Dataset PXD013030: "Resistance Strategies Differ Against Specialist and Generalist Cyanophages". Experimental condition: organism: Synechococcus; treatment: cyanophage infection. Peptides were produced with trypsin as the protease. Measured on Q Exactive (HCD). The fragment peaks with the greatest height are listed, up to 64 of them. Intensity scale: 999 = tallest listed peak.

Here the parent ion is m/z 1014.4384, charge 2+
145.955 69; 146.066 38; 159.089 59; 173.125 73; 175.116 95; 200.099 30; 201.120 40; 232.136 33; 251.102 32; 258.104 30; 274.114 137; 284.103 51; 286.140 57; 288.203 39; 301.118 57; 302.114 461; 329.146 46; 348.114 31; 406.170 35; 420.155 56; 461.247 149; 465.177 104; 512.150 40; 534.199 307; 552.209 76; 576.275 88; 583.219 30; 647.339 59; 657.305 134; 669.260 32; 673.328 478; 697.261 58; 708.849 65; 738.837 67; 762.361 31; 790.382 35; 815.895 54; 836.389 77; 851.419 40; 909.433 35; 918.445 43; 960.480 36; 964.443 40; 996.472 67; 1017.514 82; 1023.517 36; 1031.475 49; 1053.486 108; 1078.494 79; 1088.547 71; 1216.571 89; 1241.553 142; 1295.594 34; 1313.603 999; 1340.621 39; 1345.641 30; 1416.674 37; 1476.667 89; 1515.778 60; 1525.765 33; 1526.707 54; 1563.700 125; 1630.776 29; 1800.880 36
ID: DWYSYPYGSFDEETIR
Estimated confidence: 99%
PTMs: none
Theoretical neutral mass: 2026.8585 Da
Order not fixed by the main ion series: D1-W2, P6-Y7, E12-T14, I15-R16
Marked peaks:
- int(YS), 251.10
- b2-H2O, 284.10
- y2, 288.20
- b2, 302.11
- b3, 465.18
- b4-H2O, 534.20
- b4, 552.21
- y5, 647.34
- y11²⁺, 657.31
- b5-H2O, 697.26
- y12²⁺, 738.84
- y6, 762.36
- y7, 909.43
- y8, 996.47
- y9, 1053.49
- y11-H2O, 1295.59
- y11, 1313.60
- y12, 1476.67
- y13, 1563.70